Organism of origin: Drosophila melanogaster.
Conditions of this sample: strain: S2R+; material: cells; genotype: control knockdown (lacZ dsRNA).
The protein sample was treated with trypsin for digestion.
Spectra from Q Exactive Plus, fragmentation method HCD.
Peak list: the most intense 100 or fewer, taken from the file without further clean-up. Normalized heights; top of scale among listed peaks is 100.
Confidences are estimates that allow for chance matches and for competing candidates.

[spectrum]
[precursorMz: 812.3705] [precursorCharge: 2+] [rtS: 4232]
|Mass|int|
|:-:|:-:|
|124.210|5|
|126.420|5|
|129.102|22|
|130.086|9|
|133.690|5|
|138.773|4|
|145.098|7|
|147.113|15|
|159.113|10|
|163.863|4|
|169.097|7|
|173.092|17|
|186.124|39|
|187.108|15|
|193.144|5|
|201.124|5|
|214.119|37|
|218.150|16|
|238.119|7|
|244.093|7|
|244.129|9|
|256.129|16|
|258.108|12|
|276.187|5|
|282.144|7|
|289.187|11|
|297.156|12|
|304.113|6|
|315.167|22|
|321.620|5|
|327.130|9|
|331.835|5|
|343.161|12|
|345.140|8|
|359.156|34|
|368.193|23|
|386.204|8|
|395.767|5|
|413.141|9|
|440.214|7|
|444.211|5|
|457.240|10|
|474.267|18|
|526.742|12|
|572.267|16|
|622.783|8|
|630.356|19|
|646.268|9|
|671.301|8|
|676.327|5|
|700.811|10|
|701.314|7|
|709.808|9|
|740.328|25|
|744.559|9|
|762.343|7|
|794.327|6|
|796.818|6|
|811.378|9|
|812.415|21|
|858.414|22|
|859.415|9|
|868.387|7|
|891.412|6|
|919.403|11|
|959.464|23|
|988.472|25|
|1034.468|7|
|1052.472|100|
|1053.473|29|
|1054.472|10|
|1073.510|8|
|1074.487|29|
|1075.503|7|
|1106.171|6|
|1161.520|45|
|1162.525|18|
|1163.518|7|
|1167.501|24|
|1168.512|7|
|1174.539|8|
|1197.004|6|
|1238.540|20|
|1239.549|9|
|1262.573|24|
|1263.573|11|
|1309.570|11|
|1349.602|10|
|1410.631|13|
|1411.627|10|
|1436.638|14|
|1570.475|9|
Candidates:
  NVTAADPSGAPM[Oxidation]DAYK: 0.98
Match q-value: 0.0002
From protein: Nuclear pore complex protein Nup133 (Nup133, Q9VCW3)
Residues: 583-598
Neutral mass: 1622.726 Da
Identified fragments:
m/z 129.10: y1-H2O
m/z 130.09: y1-NH3
m/z 147.11: y1
m/z 186.12: a2
m/z 214.12: b2
m/z 244.13: int(TAA)
m/z 258.11: int(AAD)
m/z 297.16: b3-H2O
m/z 315.17: b3
m/z 359.16: int(TAAD)
m/z 368.19: b4-H2O
m/z 386.20: b4
m/z 440.21: b5-NH3
m/z 457.24: b5
m/z 526.74: y10++
m/z 572.27: b6
m/z 676.33: y6-CH4SO
m/z 740.33: y6
m/z 868.39: y8
m/z 988.47: y10-CH4SO
m/z 1034.47: y10-H2O
m/z 1052.47: y10
m/z 1053.47: y10 isotope
m/z 1054.47: y10 2nd isotope
m/z 1167.50: y11
m/z 1168.51: y11 isotope
m/z 1174.54: y12-CH4SO
m/z 1238.54: y12
m/z 1239.55: y12 isotope
m/z 1309.57: y13
m/z 1410.63: y14
m/z 1411.63: y14 isotope